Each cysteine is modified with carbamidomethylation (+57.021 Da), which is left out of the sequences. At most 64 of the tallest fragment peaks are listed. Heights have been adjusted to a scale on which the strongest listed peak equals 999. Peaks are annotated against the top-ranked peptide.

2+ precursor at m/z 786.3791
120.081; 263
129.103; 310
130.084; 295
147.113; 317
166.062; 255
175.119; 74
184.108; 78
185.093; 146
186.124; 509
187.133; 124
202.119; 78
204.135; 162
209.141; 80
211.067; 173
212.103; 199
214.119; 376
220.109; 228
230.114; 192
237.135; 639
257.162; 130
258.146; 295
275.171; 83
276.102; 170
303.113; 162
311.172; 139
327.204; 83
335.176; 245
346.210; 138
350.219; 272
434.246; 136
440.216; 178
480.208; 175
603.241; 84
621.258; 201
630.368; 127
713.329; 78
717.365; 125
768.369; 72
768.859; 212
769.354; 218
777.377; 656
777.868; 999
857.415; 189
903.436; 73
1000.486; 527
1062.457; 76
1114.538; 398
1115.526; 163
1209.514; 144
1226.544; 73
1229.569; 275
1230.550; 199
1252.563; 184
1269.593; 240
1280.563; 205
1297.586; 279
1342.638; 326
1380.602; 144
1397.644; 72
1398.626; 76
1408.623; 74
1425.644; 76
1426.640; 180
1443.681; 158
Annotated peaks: none made
Assignment: unknown
Measured neutral mass: 1570.744 Da

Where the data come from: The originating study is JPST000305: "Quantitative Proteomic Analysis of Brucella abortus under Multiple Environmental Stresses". Sample organism: Brucella abortus. Sample details: strain: 104-M; material: cells. For digestion, trypsin was used. For these measurements the instrument was Q Exactive.